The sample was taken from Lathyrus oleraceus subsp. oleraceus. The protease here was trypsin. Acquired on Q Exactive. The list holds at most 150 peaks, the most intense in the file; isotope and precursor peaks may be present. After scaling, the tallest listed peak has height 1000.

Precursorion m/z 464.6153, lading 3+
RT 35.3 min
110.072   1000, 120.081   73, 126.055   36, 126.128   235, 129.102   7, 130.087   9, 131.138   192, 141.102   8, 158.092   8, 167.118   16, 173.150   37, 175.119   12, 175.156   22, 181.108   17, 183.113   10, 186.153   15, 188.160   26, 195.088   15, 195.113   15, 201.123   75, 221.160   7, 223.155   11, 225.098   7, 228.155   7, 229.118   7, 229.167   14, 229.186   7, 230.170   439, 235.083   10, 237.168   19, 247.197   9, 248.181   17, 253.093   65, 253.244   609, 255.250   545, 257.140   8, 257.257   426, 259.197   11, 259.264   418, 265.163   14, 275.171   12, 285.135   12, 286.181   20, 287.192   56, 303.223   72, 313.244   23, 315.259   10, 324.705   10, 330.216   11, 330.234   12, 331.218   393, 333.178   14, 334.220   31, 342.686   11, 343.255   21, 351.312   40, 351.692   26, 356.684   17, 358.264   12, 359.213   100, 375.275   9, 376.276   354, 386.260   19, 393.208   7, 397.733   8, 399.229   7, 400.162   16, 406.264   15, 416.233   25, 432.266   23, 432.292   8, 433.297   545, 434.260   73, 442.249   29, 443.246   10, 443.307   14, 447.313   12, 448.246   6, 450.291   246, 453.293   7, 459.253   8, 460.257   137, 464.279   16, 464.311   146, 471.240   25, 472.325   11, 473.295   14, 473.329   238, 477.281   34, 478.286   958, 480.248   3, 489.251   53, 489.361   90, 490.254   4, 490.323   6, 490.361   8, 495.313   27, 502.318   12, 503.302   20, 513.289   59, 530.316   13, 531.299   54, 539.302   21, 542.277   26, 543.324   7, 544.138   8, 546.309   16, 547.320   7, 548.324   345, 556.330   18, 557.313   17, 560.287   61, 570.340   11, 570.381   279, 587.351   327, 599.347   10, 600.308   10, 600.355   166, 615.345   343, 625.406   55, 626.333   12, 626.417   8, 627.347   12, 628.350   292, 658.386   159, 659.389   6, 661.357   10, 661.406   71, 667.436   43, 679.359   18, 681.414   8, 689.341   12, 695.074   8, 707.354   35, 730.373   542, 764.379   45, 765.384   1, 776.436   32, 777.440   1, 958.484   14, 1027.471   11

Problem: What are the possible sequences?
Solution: (tmt)-ETPAPPPPK(tmt)
Confidence: 0.99
Not ruled out: n/a

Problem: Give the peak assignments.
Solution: 126.128 tag reporter | 131.138 tag reporter | 230.170 intact tag | 237.168 y2++ | 331.218 a1 | 334.220 y4++ | 358.264 y1-H2O | 359.213 b1 | 376.276 y1 | 432.266 a2 | 442.249 b2-H2O | 460.257 b2 | 473.329 y2 | 539.302 b3-H2O | 557.313 b3 | 570.381 y3 | 600.355 a4 | 628.350 b4 | 667.436 y4

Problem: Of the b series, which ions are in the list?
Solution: b1, b2, b3 and b4.

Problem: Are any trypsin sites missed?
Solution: No site was missed.